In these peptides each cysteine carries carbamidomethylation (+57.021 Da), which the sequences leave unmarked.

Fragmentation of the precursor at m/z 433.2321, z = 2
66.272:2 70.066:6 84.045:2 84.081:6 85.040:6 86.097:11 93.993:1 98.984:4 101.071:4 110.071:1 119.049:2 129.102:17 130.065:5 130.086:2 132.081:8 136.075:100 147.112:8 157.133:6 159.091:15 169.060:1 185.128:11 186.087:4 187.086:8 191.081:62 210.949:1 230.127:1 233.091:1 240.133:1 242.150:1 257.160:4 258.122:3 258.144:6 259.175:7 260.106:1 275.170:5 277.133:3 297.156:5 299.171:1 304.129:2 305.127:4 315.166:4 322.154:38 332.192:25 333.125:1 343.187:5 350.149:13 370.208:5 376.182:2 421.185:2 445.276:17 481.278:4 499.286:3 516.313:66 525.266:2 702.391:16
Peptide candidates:
#1 YWALGQK (prob. 0.99)
Theoretical neutral mass: 864.4494 Da
Mass error: +0.3 ppm
Observed mass: 864.450 Da
Peak annotations: 84.05 is immonium Q-17; 84.08 is immonium K-17; 86.10 is immonium L/I; 101.07 is immonium Q; 129.10 is y_1-18; 130.09 is y_1-17; 136.08 is immonium Y; 147.11 is y_1; 157.13 is internal AL-28; 159.09 is immonium W; 185.13 is internal AL; 186.09 is internal GQ; 230.13 is internal WA-28; 242.15 is internal ALG; 257.16 is y_2-18; 258.12 is internal WA; 258.14 is y_2-17; 275.17 is y_2; 299.17 is internal LGQ; 315.17 is y_3-17; 322.15 is a_2; 332.19 is y_3; 343.19 is y_6-17^2; 350.15 is b_2; 370.21 is internal ALGQ; 421.19 is b_3; 445.28 is y_4; 499.29 is y_5-17; 516.31 is y_5; 702.39 is y_6

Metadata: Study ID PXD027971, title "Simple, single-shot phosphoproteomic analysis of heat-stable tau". Organisms in this study: Macaca mulatta and Rattus norvegicus. Experimental condition: material: dorsolateral prefrontal cortex; time: 28.6 years of age; age group: aged; extract: heat-stable fraction, total lysate (unenriched). Proteins were digested with trypsin. Spectra were acquired on Q Exactive.